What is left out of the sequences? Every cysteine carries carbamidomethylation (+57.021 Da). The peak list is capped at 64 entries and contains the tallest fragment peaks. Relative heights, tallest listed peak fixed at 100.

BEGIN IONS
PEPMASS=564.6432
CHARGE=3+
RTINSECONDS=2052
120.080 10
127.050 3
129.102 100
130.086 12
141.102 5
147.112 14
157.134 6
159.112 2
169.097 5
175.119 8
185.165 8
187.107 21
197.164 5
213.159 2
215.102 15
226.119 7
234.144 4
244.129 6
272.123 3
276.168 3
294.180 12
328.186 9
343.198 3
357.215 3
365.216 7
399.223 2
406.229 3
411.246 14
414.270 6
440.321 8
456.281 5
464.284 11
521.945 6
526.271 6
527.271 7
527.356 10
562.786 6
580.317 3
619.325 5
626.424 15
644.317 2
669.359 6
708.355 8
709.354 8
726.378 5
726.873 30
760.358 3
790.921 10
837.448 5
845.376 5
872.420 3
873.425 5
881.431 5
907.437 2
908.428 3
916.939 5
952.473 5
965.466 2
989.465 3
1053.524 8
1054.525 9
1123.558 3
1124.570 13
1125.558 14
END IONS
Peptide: LKDVIATDKEDVAFK
Posterior probability: 99%
Competing matches: none
Mods: none | Formula: C76H126N18O25 | Matched intensity: 34% | Backbone bonds with an ion: 8 of 14 | Source protein: Malate dehydrogenase, cytoplasmic (MDH1, P40925) | Protein positions: 65-79 | Precursor neutral mass: 1690.908 Da | Residues whose order the peaks leave open: L1-D3, A6-K9, E10-D11
Annotated peaks: 120.080 imm F, 129.102 y1-H2O, 130.086 y1-NH3, 147.112 y1, 276.168 y2-H2O, 294.180 y2, 357.215 b3, 365.216 y3, 456.281 b4, 464.284 y4, 708.355 y6, 1123.558 y10

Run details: Species: Homo sapiens. Tandem mass spectra were obtained by HCD.